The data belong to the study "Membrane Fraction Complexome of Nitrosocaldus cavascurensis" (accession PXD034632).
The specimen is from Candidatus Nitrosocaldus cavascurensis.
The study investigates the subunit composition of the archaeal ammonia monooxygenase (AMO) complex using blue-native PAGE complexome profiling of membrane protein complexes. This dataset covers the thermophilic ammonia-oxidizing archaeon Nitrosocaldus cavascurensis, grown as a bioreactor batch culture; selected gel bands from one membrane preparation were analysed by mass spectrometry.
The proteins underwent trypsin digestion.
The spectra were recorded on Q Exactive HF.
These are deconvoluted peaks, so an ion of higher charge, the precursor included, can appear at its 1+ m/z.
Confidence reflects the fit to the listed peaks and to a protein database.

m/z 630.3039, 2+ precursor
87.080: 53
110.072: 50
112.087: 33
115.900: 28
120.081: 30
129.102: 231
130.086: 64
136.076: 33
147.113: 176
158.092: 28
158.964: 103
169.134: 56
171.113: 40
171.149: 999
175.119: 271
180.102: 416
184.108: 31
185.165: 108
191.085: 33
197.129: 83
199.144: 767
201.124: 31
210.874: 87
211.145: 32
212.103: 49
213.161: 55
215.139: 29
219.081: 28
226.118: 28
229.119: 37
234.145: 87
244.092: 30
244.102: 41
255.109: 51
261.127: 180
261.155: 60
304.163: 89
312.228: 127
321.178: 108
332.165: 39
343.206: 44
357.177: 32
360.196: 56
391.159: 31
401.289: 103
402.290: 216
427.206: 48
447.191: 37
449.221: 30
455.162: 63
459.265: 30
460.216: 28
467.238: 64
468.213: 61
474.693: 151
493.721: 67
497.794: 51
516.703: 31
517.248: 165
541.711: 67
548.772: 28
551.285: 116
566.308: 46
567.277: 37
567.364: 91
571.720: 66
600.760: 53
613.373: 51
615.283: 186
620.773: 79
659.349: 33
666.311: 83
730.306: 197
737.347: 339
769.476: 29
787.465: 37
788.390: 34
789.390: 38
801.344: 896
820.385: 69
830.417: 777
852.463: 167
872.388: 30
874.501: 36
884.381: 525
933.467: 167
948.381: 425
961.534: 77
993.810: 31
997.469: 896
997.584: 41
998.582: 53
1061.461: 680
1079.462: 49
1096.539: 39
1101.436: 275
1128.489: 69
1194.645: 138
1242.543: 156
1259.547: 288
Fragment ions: imm. F 120.081, y1-H2O 129.102, y1-NH3 130.086, y1 147.113, a2 171.149, b2 199.144, y2 234.145, b3 312.228, y3 321.178, internal LM(ox)A 332.165, internal VLM(ox) 360.196, internal LM(ox)AD 447.191, b4 459.265, y4 468.213, y8²⁺ 474.693, y5-CH4SO 551.285, y5 615.283, y6-CH4SO 666.311, y6 730.306, y7-CH4SO 737.347, y7 801.344, y8-CH4SO 884.381, y8 948.381, y9-CH4SO 997.469, y9 1061.461, y10-CH4SO 1096.539
Sequences that fit:
  VVLM(ox)ADFM(ox)SSK [confident, 99%]
Modifications: oxidation on M4 and oxidation on M8 | Molecular formula: C54H90N12O18S2 | Calculated mass: 1258.5937 Da | Matched intensity: 54% | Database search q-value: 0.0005 | Species: Candidatus Nitrosocaldus | Measured neutral mass: 1258.593 Da